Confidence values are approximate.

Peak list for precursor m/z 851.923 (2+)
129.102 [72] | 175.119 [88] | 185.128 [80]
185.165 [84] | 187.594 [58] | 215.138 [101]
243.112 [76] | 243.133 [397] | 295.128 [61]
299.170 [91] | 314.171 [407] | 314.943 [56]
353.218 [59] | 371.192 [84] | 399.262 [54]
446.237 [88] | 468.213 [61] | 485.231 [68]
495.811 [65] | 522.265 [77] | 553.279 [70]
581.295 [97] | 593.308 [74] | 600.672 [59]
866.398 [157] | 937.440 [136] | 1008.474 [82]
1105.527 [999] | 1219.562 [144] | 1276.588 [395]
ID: LEALGNPAASEQFAER
P(correct): 0.99
Modified residues: none
Molecular formula: C73H115N21O26
Calculated mass: 1701.8322 Da
Intensity explained: 75%
Cleavages seen: 10 of 15
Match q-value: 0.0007
Precursor neutral mass: 1701.831 Da
Residues the ladder does not order: L1-E2, S10-Q12, F13-E15
What each peak is:
mz,ion
175.119,y1
522.265,y4
866.398,y7
937.440,y8
1008.474,y9
1105.527,y10
1219.562,y11
1276.588,y12
243.133,b2
314.171,b3
581.295,b6-NH3
215.138,a2
185.128,AL internal
371.192,EALG internal

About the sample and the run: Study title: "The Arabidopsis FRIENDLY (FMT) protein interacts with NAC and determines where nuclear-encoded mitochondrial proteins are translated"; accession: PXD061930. Sample origin: Arabidopsis thaliana. Conditions of this sample: material: seedlings; time: 8 days growth, 6 h biotin labelling; medium: liquid medium; extract: streptavidin-purified biotinylated proteins, on-bead trypsin digest. Enzymatic digestion was performed using trypsin. MS instrument: Q Exactive Plus.